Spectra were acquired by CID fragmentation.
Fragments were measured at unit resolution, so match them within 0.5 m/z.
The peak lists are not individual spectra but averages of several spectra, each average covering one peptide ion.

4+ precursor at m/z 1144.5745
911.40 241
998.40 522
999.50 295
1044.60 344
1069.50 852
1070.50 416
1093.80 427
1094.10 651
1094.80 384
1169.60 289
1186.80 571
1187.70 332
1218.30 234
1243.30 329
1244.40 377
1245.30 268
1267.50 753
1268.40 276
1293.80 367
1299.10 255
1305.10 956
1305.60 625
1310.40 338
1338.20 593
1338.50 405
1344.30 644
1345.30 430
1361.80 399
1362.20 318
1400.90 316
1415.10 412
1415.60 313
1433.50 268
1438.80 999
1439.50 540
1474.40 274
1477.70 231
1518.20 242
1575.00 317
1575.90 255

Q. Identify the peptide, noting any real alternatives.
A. MMAC[Carbamidomethyl]AVIFETRPALALITTIANVAMKESNMQVASFVYSHMK
Confidence: secure, 99%

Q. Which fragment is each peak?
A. 911.40 y7; 998.40 y8; 999.50 y8 13C; 1069.50 y9; 1070.50 y9 13C; 1169.60 b32+++ or y32-NH3+++; 1186.80 y21++; 1218.30 y33+++; 1243.30 y22++; 1293.80 y23++; 1310.40 b11; 1344.30 y24++; 1400.90 y25++; 1433.50 b39+++; 1474.40 b27++; 1518.20 b28++; 1575.00 b29++

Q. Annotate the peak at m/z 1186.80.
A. m/z 1186.80 represents y21++, namely the last 21 residues (ANVAMKESNMQVASFVYSHMK), charge 2+.